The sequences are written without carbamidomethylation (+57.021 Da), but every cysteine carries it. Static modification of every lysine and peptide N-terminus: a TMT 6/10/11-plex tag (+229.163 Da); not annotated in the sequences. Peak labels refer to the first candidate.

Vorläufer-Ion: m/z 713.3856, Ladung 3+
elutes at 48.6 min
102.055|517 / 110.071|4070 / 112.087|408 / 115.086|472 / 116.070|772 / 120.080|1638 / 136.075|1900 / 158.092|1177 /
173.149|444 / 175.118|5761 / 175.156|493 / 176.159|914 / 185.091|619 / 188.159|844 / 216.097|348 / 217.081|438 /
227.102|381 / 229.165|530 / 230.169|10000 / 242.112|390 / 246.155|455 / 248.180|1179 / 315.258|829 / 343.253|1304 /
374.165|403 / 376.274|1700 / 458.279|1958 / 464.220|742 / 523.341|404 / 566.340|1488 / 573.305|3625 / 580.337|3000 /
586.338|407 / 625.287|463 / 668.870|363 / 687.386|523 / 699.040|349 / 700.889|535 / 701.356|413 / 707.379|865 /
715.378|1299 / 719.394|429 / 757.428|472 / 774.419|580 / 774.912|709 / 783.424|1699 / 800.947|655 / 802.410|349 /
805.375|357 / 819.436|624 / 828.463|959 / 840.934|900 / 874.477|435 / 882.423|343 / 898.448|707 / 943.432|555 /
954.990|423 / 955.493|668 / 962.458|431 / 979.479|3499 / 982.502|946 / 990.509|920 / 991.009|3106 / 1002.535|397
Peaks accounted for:
m/z 102.055: imm E
m/z 112.087: imm R-NH3
m/z 120.080: imm F
m/z 158.092: y1-NH3
m/z 175.118: y1
m/z 217.081: int(SE)
m/z 230.169: whole tag
m/z 242.112: int(PGS)
m/z 315.258: a1
m/z 343.253: b1
m/z 374.165: y3-NH3
m/z 458.279: b2
m/z 573.305: b3
m/z 580.337: b6 2+
m/z 625.287: y5
m/z 668.870: y10 2+
m/z 700.889: b9 2+
m/z 701.356: b4
m/z 707.379: parent-H2O 3+
m/z 719.394: y11 2+
m/z 757.428: b10 2+
m/z 774.419: y12-H2O 2+
m/z 774.912: y12-NH3 2+
m/z 783.424: y12 2+
m/z 800.947: b11 2+
m/z 802.410: b5
m/z 840.934: y13 2+
m/z 874.477: b12 2+
m/z 882.423: y8
m/z 898.448: y14 2+
m/z 962.458: y9-NH3
m/z 979.479: y9
Rank 1: LDDQTKPGSLSFSER 0.99
PTMs: only the fixed ones; Chemical formula: C87[13C]8H154N22[15N]2O31; Explained intensity: 61%; Backbone bonds with an ion: 12 of 14; Protein match: Runt-related transcription factor 1 (Runx1, Q03347); Residues: 183-197; Taxon: Mus musculus; Precursor neutral mass: 2137.135 Da; Stretches of unproven order: G8-S9, S13-E14

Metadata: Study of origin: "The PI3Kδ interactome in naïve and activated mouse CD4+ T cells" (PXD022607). Source organism: Mus musculus. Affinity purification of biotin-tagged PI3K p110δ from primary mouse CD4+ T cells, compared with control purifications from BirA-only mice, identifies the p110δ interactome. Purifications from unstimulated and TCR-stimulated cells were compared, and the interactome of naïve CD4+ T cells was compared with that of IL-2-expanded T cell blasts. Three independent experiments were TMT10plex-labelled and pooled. The sample: material: CD4+ T cell blasts; extract: streptavidin affinity purification; mixed: p110δ-AviTag vs control pull-down, unstimulated vs TCR-stimulated. Proteins were cut into peptides with trypsin. The instrument in this experiment was Q Exactive Plus; ions were fragmented by HCD.